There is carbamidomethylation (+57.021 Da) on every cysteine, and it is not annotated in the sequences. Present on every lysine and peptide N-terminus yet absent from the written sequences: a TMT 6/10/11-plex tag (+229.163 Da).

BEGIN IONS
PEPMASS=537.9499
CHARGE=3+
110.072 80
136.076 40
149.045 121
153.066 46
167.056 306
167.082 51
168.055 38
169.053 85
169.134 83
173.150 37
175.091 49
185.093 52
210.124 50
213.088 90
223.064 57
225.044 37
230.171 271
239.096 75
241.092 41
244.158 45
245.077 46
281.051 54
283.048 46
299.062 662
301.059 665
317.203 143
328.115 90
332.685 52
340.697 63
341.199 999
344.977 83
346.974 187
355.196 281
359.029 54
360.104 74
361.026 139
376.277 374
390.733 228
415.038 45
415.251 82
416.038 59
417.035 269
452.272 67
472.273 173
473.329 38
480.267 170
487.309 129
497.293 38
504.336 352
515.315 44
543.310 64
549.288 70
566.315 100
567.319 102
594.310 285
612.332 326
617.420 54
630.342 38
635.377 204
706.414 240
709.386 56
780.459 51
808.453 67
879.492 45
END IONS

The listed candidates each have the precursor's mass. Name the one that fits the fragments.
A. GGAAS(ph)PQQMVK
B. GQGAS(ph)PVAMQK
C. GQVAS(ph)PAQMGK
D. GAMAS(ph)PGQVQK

B fits best.

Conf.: 99%
Matched peaks:
  230.171 intact tag
  244.158 y2-17^2
  376.277 y1
  415.251 b2
  472.273 b3
  487.309 y2-17
  504.336 y2
  515.315 a4
  543.310 b4
  612.332 b5-98
  635.377 y3
  706.414 y4
  709.386 b6-98
  808.453 b7-98
  879.492 b8-98